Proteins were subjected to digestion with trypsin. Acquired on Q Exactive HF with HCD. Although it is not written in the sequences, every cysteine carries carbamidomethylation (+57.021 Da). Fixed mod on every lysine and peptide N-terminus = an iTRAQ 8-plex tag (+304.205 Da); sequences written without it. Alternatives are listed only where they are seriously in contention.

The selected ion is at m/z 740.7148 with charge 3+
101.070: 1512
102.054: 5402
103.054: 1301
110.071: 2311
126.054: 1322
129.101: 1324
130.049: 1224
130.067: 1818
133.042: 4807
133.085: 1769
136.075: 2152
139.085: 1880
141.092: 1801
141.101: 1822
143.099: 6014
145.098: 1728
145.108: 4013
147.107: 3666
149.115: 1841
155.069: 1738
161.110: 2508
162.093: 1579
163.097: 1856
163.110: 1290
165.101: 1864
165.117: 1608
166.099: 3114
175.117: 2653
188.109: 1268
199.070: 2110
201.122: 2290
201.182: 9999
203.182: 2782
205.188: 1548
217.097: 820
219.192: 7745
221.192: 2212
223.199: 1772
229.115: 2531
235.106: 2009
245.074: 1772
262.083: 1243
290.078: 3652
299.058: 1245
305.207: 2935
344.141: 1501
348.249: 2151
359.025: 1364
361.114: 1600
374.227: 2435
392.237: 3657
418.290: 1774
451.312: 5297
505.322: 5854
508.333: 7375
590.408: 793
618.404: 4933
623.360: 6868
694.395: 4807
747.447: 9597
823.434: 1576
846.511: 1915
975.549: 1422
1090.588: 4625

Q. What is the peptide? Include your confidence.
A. SLIEVEDFCEAN[Deamidated]GK 99%

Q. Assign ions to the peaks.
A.
  451.31 y1
  508.33 y2
  623.36 y3
  694.40 y4
  823.43 y5
  392.24 b1
  505.32 b2
  618.40 b3
  747.45 b4
  846.51 b5
  975.55 b6
  1090.59 b7
  590.41 a3
  344.14 int. VED
  361.11 int. CEA
  102.05 E immonium
  133.04 C(cam) immonium
  305.21 whole tag